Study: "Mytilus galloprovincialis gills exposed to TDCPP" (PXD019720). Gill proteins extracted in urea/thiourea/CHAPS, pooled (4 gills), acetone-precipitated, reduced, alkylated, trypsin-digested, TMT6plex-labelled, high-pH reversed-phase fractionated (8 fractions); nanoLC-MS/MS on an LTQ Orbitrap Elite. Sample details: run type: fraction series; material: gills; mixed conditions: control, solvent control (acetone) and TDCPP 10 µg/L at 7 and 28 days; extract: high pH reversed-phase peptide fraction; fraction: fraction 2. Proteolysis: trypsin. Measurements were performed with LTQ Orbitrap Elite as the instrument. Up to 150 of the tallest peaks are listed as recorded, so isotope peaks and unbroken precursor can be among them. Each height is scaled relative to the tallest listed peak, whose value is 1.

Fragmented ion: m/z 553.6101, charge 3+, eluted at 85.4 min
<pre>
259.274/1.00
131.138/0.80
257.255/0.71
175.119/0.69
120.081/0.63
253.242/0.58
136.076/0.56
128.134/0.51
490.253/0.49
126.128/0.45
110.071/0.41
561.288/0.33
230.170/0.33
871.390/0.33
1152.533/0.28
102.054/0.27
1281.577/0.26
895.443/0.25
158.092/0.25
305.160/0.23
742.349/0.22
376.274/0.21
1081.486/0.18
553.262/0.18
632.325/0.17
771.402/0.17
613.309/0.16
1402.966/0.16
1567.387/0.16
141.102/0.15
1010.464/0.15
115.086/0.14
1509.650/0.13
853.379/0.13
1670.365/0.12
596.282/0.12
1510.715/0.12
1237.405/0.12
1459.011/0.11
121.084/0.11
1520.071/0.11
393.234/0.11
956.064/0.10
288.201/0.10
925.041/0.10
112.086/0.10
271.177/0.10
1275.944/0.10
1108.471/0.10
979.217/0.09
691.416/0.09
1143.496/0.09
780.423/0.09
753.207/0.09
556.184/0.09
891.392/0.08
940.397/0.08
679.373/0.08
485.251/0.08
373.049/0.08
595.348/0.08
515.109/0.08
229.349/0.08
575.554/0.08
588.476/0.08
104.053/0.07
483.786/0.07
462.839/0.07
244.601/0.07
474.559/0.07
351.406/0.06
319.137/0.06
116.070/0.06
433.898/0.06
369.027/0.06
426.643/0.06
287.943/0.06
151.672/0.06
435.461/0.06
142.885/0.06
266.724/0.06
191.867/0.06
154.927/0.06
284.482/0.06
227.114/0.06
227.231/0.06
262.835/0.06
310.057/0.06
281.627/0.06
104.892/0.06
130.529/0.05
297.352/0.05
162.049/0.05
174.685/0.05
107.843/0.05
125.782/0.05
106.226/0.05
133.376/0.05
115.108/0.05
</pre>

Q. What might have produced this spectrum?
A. (tmt)-MEAAREEQYFR
Reliability: 0.99
Other contenders: nothing close

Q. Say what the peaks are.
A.
| m/z | ion |
|---|---|
| 131.138 | tag reporter |
| 175.119 | y1 |
| 120.081 | immonium F |
| 136.076 | immonium Y |
| 128.134 | tag reporter |
| 490.253 | b2 |
| 126.128 | tag reporter |
| 561.288 | b3 |
| 230.170 | tag ion |
| 871.390 | y6 |
| 1152.533 | y9-NH3 |
| 102.054 | immonium E |
| 1281.577 | y10-NH3 |
| 158.092 | y1-NH3 |
| 305.160 | y2-NH3 |
| 742.349 | y5 |
| 632.325 | b4 |
| 771.402 | b5-NH3 |
| 613.309 | y4 |
| 1010.464 | y7-NH3 |
| 853.379 | y6-H2O |
| 596.282 | y4-NH3 |
| 121.084 | immonium F isotope |
| 112.086 | immonium R-NH3 |
| 485.251 | y3 |
| 104.053 | immonium M |

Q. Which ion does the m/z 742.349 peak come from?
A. The peak at m/z 742.349 belongs to y5, i.e. the last 5 residues (EQYFR), charge 1+.

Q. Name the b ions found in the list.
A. b2, b3 and b4.